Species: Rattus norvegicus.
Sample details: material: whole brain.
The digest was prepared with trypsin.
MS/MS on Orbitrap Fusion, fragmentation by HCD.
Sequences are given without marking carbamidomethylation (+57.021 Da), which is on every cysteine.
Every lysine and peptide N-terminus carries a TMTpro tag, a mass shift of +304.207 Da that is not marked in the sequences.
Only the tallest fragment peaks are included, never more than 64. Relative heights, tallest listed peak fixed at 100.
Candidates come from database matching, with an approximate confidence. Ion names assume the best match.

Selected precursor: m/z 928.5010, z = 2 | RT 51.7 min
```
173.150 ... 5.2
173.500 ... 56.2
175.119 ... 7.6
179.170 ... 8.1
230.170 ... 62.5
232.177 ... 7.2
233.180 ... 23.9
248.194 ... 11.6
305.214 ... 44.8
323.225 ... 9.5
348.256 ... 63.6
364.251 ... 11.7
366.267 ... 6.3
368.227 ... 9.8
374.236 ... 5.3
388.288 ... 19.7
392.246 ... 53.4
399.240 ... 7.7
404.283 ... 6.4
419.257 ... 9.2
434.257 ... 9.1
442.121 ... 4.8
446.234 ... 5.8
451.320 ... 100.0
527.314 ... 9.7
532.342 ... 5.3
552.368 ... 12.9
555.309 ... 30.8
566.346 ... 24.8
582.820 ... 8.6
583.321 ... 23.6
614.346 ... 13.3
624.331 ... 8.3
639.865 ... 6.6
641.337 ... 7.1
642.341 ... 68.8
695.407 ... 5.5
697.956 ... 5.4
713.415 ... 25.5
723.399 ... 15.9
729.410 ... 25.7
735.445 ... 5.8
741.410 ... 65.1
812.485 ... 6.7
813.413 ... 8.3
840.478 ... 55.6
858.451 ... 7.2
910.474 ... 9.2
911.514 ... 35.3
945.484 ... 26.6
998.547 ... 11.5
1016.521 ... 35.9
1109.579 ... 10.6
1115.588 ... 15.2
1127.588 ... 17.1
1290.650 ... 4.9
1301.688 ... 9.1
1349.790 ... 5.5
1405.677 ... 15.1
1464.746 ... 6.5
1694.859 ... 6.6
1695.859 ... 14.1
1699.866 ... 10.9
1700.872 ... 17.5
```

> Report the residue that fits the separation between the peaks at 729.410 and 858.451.
The difference is 129.041, which corresponds to glutamate (E), residue mass 129.043.

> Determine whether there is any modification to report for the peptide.
No, none to report.

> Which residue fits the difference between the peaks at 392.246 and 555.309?
It works out to 163.063, which fits tyrosine (Y) (residue mass 163.063).

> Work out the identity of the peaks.
451.320 y(1)+ +K; 566.346 y(2)+ +D; 729.410 y(3)+ +Y; 858.451 y(4)+ +E; 945.484 y(5)+ +S; 1016.521 y(6)+ +A; 1115.588 y(7)+ +V; 1301.688 y(9)+ +SV; 1464.746 y(10)+ +Y; 392.246 b(1)+ +S; 555.309 b(2)+ +Y; 642.341 b(3)+ +S; 741.410 b(4)+ +V; 840.478 b(5)+ +V; 911.514 b(6)+ +A; 998.547 b(7)+ +S; 1127.588 b(8)+ +E; 1290.650 b(9)+ +Y; 1405.677 b(10)+ +D; 624.331 b(3)-H2O+; 723.399 b(4)-H2O+; 1109.579 b(8)-H2O+; 364.251 a(1)+; 527.314 a(2)+; 614.346 a(3)+; 713.415 a(4)+; 812.485 a(5)+; 305.214 cleaved tag

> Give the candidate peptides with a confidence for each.
SYSVVASEYDK [high]

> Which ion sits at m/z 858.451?
The peak at m/z 858.451 comes from y(4)+, that is, the last 4 residues (EYDK), charge 1+.

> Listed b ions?
b1, b2, b3, b4, b5, b6, b7, b8, b9 and b10.

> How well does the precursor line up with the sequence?
theoretical_mz=928.5003; error=+0.8 ppm.